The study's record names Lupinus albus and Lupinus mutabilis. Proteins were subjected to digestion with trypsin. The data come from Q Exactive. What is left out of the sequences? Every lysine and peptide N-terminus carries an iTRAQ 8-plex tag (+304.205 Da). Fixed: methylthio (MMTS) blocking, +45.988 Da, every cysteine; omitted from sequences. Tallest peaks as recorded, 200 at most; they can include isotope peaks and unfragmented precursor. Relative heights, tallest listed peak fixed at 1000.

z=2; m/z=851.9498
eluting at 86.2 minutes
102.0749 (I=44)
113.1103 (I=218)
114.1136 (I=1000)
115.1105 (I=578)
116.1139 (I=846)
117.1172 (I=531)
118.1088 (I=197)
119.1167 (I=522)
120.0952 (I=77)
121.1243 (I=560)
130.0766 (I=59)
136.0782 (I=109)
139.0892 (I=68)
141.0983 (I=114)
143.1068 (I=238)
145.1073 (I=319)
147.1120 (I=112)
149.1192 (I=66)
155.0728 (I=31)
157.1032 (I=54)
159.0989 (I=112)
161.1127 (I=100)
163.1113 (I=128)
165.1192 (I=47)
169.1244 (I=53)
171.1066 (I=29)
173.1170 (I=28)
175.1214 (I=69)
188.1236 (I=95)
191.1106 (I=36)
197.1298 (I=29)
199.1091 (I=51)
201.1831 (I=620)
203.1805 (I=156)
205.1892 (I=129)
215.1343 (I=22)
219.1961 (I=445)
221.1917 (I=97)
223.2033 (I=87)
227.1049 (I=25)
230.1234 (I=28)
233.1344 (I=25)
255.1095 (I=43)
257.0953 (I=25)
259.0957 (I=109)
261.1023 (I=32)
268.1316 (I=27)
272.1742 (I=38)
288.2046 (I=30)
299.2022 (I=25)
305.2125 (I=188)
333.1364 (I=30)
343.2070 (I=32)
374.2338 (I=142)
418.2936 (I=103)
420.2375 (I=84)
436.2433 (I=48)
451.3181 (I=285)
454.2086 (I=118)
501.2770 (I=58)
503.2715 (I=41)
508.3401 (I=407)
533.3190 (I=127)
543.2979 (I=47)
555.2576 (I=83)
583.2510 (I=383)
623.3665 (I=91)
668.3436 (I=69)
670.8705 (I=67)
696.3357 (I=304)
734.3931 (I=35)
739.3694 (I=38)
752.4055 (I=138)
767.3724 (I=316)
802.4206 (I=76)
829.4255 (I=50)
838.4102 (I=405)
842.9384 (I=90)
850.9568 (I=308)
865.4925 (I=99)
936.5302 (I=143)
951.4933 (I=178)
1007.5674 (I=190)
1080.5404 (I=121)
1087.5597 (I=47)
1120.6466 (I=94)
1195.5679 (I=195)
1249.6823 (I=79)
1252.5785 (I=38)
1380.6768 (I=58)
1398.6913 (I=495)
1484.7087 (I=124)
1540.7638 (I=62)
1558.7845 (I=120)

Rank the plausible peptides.
CEIAAIEDGK 0.99

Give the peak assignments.
| m/z | ion |
|---|---|
| 114.1136 | reporter ion |
| 116.1139 | reporter ion |
| 115.1105 | reporter ion |
| 117.1172 | reporter ion |
| 119.1167 | reporter ion |
| 508.3401 | y2 |
| 838.4102 | b5 |
| 583.2510 | b2 |
| 767.3724 | b4 |
| 696.3357 | b3 |
| 451.3181 | y1 |
| 113.1103 | reporter ion |
| 118.1088 | reporter ion |
| 1195.5679 | b8 |
| 1007.5674 | y7 |
| 305.2125 | intact tag |
| 951.4933 | b6 |
| 936.5302 | y6 |
| 752.4055 | y4 |
| 1080.5404 | b7 |
| 454.2086 | b1 |
| 865.4925 | y5 |
| 1120.6466 | y8 |
| 623.3665 | y3 |
| 842.9384 | precursor-H2O++ |
| 555.2576 | a2 |
| 1249.6823 | y9 |
| 668.3436 | a3 |
| 1252.5785 | b9 |
| 734.3931 | y4-H2O |

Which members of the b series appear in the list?
b1, b2, b3, b4, b5, b6, b7, b8 and b9.

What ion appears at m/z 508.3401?
The signal at m/z 508.3401 is annotated y2: the last 2 residues (GK), charge 1+.

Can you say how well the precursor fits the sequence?
Theory gives m/z 851.9518; the error is then -2.4 ppm.